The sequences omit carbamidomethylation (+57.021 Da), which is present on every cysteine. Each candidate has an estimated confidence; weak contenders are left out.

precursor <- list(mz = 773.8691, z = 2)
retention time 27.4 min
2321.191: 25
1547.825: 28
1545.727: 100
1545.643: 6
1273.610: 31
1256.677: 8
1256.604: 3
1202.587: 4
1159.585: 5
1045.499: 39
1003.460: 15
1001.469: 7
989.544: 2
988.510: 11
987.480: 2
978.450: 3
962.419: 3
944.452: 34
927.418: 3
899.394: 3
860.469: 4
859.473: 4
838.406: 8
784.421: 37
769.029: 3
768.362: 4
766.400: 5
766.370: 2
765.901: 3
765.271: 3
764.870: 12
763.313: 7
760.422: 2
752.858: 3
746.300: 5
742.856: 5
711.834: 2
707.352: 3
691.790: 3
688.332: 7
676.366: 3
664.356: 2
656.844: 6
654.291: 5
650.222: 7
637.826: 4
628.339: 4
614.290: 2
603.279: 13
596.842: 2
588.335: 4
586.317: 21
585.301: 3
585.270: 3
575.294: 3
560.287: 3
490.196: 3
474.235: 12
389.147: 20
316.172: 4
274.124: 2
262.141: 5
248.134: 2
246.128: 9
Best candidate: CIDITCPTPNIDK (99%)
Modified residues: only the fixed ones | Precursor mass error: +4.5 ppm | Share of listed intensity explained: 41% | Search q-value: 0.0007 | Measured neutral mass: 1545.724 Da | Residues whose order the peaks leave open: C1-I2, P7-T8, P9-I11, D12-K13
Annotation: 246.128 is a2; 262.141 is y2; 274.124 is b2; 389.147 is b3; 490.196 is int(DITC); 585.270 is b5-H2O; 586.317 is y5; 603.279 is b5; 763.313 is b6; 764.870 is parent-H2O++; 766.400 is y7-H2O; 784.421 is y7; 927.418 is y8-NH3; 944.452 is y8; 1045.499 is y9; 1256.604 is y11-NH3; 1273.610 is y11

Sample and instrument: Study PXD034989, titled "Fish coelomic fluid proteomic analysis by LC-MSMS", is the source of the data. Recorded for this sample: organism: Oncorhynchus mykiss. Digestion protease: trypsin. Data were collected on timsTOF Pro.